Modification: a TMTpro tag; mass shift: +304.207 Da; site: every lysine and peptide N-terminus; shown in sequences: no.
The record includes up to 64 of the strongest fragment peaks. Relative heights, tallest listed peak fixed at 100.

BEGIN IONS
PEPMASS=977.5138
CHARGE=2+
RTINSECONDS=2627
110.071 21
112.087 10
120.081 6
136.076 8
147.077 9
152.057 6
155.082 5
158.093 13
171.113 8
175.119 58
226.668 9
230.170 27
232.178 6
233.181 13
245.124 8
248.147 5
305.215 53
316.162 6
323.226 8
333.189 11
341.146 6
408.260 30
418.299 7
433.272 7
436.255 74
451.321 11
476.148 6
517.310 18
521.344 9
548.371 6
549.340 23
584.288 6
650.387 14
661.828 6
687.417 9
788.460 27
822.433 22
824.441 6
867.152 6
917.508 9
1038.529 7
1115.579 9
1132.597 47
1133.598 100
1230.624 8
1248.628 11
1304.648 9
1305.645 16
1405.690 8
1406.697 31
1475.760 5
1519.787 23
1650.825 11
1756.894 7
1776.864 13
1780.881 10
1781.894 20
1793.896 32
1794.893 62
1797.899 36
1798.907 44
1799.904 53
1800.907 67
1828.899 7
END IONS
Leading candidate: MITGDSQETAVAIASR (almost certain)
Modified residues: only the fixed ones
Molecular formula: C75[13C]7H141N21[15N]2O29S
Calculated monoisotopic mass: 1953.0162 Da
Mass error: -1.6 ppm
Matched intensity: 38%
Protein: Calcium-transporting ATPase type 2C member 1 (ATP2C1, P98194)
Taxon: Homo sapiens
Order not shown by the fragments: G4-D5, S6-Q7, A10-V11, A12-I13, A14-S15
Ions assigned: y1+ 175.119; y3+ 333.189; y5+ 517.310; y7+ 687.417; y8+ 788.460; y9+ 917.508; y11+ 1132.597; y13+ 1304.648; y14+ 1405.690; b1+ 436.255; b2+ 549.340; b3+ 650.387; b5+ 822.433; y1-NH3+ 158.093; y2-NH3+ 245.124; y3-NH3+ 316.162; y11-NH3+ 1115.579; a1+ 408.260; a2+ 521.344; immonium R-NH3 112.087; cleaved tag 305.215

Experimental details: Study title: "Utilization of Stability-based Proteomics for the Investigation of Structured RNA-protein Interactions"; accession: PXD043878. Sample source (organism): Homo sapiens. Experimental condition: strain: LNCaP; material: nuclear lysate. Digestion of the proteins employed trypsin. MS2 spectra: HCD, acquired on Orbitrap Exploris 480.